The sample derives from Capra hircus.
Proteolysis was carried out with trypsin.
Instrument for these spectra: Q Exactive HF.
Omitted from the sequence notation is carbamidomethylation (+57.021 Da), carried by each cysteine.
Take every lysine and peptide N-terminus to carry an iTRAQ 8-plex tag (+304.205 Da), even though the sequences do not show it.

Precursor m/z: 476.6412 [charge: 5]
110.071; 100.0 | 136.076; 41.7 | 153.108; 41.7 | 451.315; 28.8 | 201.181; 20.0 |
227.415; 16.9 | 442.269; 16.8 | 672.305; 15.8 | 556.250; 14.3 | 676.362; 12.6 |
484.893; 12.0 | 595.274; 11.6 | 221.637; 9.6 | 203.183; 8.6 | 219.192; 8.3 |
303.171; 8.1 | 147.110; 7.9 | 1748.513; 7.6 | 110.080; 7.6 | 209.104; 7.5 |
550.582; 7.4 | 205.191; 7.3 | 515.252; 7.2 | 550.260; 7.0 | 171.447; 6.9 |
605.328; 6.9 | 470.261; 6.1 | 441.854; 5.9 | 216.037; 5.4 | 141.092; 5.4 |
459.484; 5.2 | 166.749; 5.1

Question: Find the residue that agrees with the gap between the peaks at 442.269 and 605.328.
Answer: The residue mass of tyrosine (Y) is 163.063, which matches the gap of 163.059.

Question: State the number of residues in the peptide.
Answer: 15 amino acid residues.

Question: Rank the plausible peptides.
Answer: HYAHTDCPGHADYVK, 0.99

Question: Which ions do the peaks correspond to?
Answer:
* 451.315 = y1
* 442.269 = b1
* 221.637 = b1²⁺
* 605.328 = b2
* 303.171 = b2²⁺
* 676.362 = b3
* 515.252 = b6²⁺
* 595.274 = b7²⁺
* 672.305 = b9²⁺
* 556.250 = b12³⁺
* 209.104 = int AH
* 110.071 = immonium H
* 136.076 = immonium Y